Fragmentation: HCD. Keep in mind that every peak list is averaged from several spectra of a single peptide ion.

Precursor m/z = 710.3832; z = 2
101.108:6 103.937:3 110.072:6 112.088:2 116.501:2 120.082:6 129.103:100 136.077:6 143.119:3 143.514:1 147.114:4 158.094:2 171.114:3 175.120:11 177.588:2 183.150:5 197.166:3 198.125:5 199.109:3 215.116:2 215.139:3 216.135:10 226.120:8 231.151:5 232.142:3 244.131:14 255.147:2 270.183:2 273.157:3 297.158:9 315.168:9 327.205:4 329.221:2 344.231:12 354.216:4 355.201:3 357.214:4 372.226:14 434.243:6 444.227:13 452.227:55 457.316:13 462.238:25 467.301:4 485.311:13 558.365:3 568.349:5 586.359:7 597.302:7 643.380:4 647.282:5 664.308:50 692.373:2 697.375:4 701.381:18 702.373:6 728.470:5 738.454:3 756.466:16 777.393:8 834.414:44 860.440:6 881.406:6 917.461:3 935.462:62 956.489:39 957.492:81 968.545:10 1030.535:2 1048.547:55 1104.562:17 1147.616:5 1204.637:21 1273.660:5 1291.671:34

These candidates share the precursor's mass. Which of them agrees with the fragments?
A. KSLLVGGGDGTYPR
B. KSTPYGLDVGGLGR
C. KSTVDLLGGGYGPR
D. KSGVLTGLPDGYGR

Answer: D
Ion types: b and y; matched: 5 for A, 5 for B, 4 for C and 19 for D.

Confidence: 0.99
Peaks accounted for:
101.11: a1
112.09: Imm-R-NH3
136.08: Imm-Y
143.12: internal-GL-CO
158.09: y1-NH3
171.11: internal-GL
175.12: y1
198.13: b2-H2O
199.11: b2-NH3
215.12: y2-NH3
215.14: internal-LT
216.14: b2
226.12: internal-SGV-H2O
232.14: y2
244.13: internal-SGV
255.15: b3-H2O
270.18: internal-GVL
273.16: b3
344.23: a4
354.22: b4-H2O
355.20: b4-NH3
357.21: internal-SGVL
372.23: b4
452.23: y4
457.32: a5
467.30: b5-H2O
485.31: b5
558.37: a6
568.35: b6-H2O
586.36: b6
643.38: b7
647.28: y6-NH3
664.31: y6
701.38: prec-H2O++
728.47: a8
738.45: b8-H2O
756.47: b8
777.39: y7
834.41: y8
917.46: y9-H2O
935.46: y9
968.55: b10
1030.54: y10-H2O
1048.55: y10
1147.62: y11
1204.64: y12
1273.66: y13-H2O
1291.67: y13